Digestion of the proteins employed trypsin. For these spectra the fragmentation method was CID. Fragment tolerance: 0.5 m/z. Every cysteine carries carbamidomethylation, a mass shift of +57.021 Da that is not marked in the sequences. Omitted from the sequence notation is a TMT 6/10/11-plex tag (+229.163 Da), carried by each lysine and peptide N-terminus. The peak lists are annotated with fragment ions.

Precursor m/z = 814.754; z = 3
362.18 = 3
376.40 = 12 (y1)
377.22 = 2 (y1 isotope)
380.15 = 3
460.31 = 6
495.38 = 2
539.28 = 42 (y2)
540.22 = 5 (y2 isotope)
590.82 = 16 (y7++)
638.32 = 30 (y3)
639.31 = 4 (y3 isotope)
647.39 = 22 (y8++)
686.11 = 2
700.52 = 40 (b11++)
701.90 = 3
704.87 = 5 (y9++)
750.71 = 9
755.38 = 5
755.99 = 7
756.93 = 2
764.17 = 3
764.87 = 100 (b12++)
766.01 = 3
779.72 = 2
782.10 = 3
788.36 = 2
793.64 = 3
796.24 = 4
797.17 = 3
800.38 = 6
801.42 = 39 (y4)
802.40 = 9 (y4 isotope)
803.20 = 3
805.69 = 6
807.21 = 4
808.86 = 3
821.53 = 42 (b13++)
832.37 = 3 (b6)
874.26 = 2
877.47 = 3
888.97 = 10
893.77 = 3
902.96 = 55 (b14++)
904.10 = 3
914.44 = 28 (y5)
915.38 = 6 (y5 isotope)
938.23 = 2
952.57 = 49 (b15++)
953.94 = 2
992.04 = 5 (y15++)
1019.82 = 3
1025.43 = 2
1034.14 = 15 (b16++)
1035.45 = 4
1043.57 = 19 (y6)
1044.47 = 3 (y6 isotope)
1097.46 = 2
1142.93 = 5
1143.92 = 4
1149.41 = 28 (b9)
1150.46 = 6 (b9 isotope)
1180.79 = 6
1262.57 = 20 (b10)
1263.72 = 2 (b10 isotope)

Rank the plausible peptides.
DDGTTLSDDIHELYVYK
ID confidence: almost certain, 99%

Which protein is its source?
Dedicator of cytokinesis protein 3 (Dock3, Q8CIQ7), residues 533 to 549.